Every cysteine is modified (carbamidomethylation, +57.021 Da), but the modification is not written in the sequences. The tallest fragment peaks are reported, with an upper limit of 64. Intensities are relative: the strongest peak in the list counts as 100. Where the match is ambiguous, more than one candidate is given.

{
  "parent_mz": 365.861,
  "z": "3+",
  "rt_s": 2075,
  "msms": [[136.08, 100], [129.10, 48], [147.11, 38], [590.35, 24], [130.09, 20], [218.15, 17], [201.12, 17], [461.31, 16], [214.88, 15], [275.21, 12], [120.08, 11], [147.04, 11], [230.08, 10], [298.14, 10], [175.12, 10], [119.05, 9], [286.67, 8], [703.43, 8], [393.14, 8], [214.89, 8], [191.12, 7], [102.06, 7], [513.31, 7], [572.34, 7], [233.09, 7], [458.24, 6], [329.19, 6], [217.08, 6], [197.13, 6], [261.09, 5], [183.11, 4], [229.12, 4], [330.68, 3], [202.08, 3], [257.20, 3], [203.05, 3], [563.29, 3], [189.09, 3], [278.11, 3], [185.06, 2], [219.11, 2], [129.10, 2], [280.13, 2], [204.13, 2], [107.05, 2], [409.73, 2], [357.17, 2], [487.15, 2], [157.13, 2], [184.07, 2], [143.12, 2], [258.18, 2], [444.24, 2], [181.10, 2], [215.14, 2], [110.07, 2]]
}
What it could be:
1. YNDIESVKK [almost certain]
Theoretical neutral mass: 1094.5608 Da
Backbone bonds with an ion: 6 of 8
Measured neutral mass: 1094.561 Da
Residues the ladder does not order: Y1-N2, S6-V7
What each peak is: 147.11 y1 | 275.21 y2 | 461.31 y4 | 590.35 y5 | 703.43 y6 | 409.73 y7++ | 278.11 b2 | 393.14 b3 | 129.10 y1-H2O | 130.09 y1-NH3 | 257.20 y2-H2O | 258.18 y2-NH3 | 572.34 y5-H2O | 286.67 y5-H2O++ | 458.24 y8-NH3++ | 261.09 b2-NH3 | 189.09 internal ES-CO | 201.12 internal DI-CO | 202.08 internal ND-CO | 217.08 internal ES | 229.12 internal DI | 230.08 internal ND | 444.24 internal ESVK | 102.06 imm(E) | 136.08 imm(Y)

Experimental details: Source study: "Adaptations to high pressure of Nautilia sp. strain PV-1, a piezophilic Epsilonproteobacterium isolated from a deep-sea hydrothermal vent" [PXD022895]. The analysed material came from Nautilia sp. PV-1. Sample conditions: strain: PV-1; material: cells; genome: NZ_CP026530. Proteins were cut into peptides with trypsin. Measured on Q Exactive HF.